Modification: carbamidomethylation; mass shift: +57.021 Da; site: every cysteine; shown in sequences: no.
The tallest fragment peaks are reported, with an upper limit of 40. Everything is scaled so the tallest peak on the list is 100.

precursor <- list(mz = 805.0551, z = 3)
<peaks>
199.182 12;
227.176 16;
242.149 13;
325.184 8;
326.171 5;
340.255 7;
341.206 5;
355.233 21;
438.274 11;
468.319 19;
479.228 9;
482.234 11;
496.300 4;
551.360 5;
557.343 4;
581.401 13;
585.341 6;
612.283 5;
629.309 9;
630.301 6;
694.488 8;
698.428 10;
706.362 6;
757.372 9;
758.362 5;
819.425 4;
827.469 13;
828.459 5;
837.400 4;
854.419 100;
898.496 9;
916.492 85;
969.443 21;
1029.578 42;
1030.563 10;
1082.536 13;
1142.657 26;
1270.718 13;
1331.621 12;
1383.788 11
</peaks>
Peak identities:
482.234	y4
629.309	y5
757.372	y6
854.419	y7
969.443	y8
1082.536	y9
585.341	b5
698.428	b6
827.469	b7
898.496	b8
1331.621	b12
612.283	y5-NH3
837.400	y7-NH3
557.343	a5
326.171	internal IDP
438.274	internal PLNL
551.360	internal PLNLL
Candidate: FPLNLLEACSGEIDPQFGYSR
Match probability: 99%
Mods: only the fixed ones; Precursor mass error: +0.6 ppm; Intensity explained: 41%; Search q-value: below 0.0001; From protein: Sodium/potassium-transporting ATPase subunit beta (ATP1B3, A0A0B8RT78); Location: 146-166; Observed mass: 2412.143 Da

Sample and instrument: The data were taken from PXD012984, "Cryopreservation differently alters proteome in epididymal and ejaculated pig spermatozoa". The material is from Sus scrofa domesticus. Sperm pellets extracted in urea/thiourea/CHAPS buffer, cleaned by 1D SDS-PAGE, in-gel trypsin digestion; nanoLC C18 180 min gradient on TripleTOF 5600, data-dependent acquisition for the spectral library and SWATH for quantification. For digestion, trypsin was used. Instrument | TripleTOF 5600.